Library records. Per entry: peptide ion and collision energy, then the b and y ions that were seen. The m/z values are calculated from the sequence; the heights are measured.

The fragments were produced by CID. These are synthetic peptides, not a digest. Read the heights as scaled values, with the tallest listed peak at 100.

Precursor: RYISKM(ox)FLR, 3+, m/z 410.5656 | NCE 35
175.119: 20 = y1 / 217.132: 1 = b3(2+) / 218.139: 1 = y3(2+) / 288.203: 30 = y2 / 291.657: 36 = y4(2+)
320.172: 13 = b2 / 324.695: 7 = b5(2+) / 355.705: 17 = y5(2+) / 399.221: 14 = y6(2+) / 433.256: 50 = b3
435.271: 100 = y3 / 455.763: 2 = y7(2+) / 471.747: 4 = b7(2+) / 520.288: 94 = b4 / 528.289: 8 = b8(2+)
537.294: 16 = y8(2+) / 582.307: 87 = y4 / 648.383: 91 = b5 / 710.402: 3 = y5 / 795.418: 1 = b6
797.434: 2 = y6 / 910.518: 1 = y7 / 942.487: 1 = b7 / 1073.581: 1 = y8

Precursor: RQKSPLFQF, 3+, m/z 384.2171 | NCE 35
143.087: 1 = b2(2+) / 166.086: 18 = y1 / 207.135: 2 = b3(2+) / 250.651: 1 = b4(2+) / 285.167: 1 = b2
294.145: 2 = y2 / 299.177: 1 = b5(2+) / 355.719: 28 = b6(2+) / 413.262: 1 = b3 / 429.253: 30 = b7(2+)
441.213: 2 = y3 / 493.283: 100 = b8(2+) / 500.294: 1 = b4 / 554.297: 1 = y4 / 597.347: 1 = b5
651.350: 1 = y5 / 710.431: 1 = b6 / 738.382: 1 = y6

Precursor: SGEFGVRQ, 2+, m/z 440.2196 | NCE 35
145.061: 15 = b2 / 147.076: 12 = y1 / 230.137: 1 = y4(2+) / 274.103: 43 = b3 / 303.178: 58 = y2
367.185: 3 = b7(2+) / 368.193: 12 = y6(2+) / 396.704: 4 = y7(2+) / 402.246: 20 = y3 / 421.172: 47 = b4
459.267: 100 = y4 / 478.193: 11 = b5 / 577.262: 23 = b6 / 606.336: 92 = y5 / 733.363: 45 = b7
735.378: 7 = y6 / 792.400: 1 = y7

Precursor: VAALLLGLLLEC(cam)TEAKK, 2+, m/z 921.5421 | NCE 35
275.208: 2 = y2 / 346.245: 6 = y3 / 355.234: 10 = b4 / 468.318: 20 = b5 / 475.287: 4 = y4
546.292: 3 = y9(2+) / 576.335: 9 = y5 / 581.402: 18 = b6 / 631.345: 10 = y11(2+) / 638.424: 21 = b7
687.887: 4 = y12(2+) / 736.366: 36 = y6 / 744.429: 14 = y13(2+) / 751.508: 39 = b8 / 800.971: 10 = y14(2+)
836.489: 21 = y15(2+) / 848.489: 13 = b16(2+) / 864.592: 35 = b9 / 865.408: 92 = y7 / 872.008: 7 = y16(2+)
977.676: 15 = b10 / 978.492: 77 = y8 / 1091.577: 54 = y9 / 1106.718: 14 = b11 / 1204.661: 25 = y10
1261.682: 100 = y11 / 1266.749: 6 = b12 / 1367.797: 2 = b13 / 1374.766: 36 = y12 / 1487.850: 15 = y13
1496.839: 3 = b14 / 1567.876: 6 = b15 / 1600.934: 6 = y14 / 1671.971: 1 = y15 / 1695.971: 1 = b16
1743.008: 1 = y16

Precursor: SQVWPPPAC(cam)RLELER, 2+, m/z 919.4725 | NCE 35
304.162: 1 = y2 / 315.166: 11 = b3 / 417.246: 16 = y3 / 488.256: 1 = y7(2+) / 501.246: 10 = b4
546.288: 4 = y4 / 572.301: 3 = y9(2+) / 598.298: 5 = b5 / 620.827: 4 = y10(2+) / 659.372: 11 = y5
669.353: 100 = y11(2+) / 695.351: 1 = b6 / 762.393: 28 = y12(2+) / 792.404: 2 = b7 / 811.927: 16 = y13(2+)
815.473: 3 = y6 / 832.417: 2 = b14(2+) / 863.441: 3 = b8 / 975.504: 2 = y7 / 1023.472: 1 = b9
1046.541: 1 = y8 / 1143.594: 3 = y9 / 1179.573: 3 = b10 / 1240.647: 11 = y10 / 1292.657: 3 = b11
1337.699: 32 = y11 / 1421.699: 18 = b12 / 1523.779: 1 = y12 / 1534.783: 2 = b13 / 1622.847: 1 = y13
1663.826: 28 = b14